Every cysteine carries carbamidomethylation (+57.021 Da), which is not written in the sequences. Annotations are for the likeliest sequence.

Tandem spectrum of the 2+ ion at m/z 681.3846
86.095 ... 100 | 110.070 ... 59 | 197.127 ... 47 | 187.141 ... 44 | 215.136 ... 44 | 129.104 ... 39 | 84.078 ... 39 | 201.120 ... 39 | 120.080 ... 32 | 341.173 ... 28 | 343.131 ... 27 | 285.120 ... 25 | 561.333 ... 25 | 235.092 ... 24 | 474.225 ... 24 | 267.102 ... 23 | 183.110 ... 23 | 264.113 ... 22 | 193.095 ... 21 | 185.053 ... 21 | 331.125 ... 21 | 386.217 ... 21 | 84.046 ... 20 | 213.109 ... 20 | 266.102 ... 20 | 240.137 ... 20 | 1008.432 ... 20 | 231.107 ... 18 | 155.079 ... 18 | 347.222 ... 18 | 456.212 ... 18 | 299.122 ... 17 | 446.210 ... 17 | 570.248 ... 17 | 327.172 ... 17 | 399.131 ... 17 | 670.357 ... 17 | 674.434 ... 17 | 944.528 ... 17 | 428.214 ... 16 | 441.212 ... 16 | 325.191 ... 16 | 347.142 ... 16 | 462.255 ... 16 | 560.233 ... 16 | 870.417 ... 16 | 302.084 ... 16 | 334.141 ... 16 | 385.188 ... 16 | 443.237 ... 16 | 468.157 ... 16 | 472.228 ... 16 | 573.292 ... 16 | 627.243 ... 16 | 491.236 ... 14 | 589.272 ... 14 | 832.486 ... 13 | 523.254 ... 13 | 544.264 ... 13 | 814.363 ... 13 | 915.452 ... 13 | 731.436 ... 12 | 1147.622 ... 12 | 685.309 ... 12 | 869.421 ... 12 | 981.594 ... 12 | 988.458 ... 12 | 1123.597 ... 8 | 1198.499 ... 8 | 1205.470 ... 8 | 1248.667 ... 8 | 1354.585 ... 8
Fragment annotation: 347.22 = y3 +SIK, 462.26 = y4 +D, 561.33 = y5 +V, 731.44 = y7 +GI, 832.49 = y8 +T, 1147.62 = y11 +LDS, 1248.67 = y12 +T, 215.14 = b2 +LT, 129.10 = y1-H2O, 197.13 = b2-H2O, 187.14 = a2, 86.10 = immonium L/I
Candidate sequences:
1. LTLDSTGIVDSIK - 99%
Modifications: none | Molecular formula: C59H104N14O22 | Precursor error: +7.1 ppm | Intensity explained: 25% | Cleavages seen: 7 of 12 | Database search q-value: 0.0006 | Observed mass: 1360.755 Da | Order not fixed by the main ion series: L3-S5, G7-I8, S11-K13

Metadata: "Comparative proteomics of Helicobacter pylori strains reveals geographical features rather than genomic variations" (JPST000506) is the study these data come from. Sample details: organism: Helicobacter pylori. Protease for the digest: trypsin.